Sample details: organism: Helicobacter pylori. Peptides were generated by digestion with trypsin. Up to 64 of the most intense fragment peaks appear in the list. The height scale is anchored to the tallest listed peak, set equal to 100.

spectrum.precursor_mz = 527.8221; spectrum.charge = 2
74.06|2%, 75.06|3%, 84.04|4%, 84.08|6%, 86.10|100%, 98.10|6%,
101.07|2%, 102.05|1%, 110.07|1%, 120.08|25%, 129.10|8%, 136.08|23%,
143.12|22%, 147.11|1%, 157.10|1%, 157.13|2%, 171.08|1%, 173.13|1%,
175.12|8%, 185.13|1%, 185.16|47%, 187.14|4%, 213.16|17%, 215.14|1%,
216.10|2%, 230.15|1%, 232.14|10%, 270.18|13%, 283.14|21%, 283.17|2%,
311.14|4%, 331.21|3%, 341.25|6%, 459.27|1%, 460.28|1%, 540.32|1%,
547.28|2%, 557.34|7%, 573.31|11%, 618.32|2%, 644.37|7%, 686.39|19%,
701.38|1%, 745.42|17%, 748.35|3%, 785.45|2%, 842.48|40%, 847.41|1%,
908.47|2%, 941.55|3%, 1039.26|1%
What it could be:
  IVGVINQVGR (confidence 99%)
PTMs: none
Chemical formula: C46H83N15O13
Calculated monoisotopic mass: 1053.6295 Da
Precursor mass error: +0.2 ppm
Matched intensity: 62%
From protein: DNA ligase (ligA, O25336)
Taxon: Helicobacter pylori
Measured neutral mass: 1053.630 Da
Order not shown by the fragments: none
Explained peaks: [(175.12, "y1"), (232.14, "y2"), (331.21, "y3"), (459.27, "y4"), (573.31, "y5"), (686.39, "y6"), (785.45, "y7"), (842.48, "y8"), (941.55, "y9"), (213.16, "b2"), (270.18, "b3"), (185.16, "a2"), (129.10, "int(VG-CO)"), (157.10, "int(VG)"), (84.04, "immonium Q-NH3"), (86.10, "immonium L/I"), (101.07, "immonium Q")]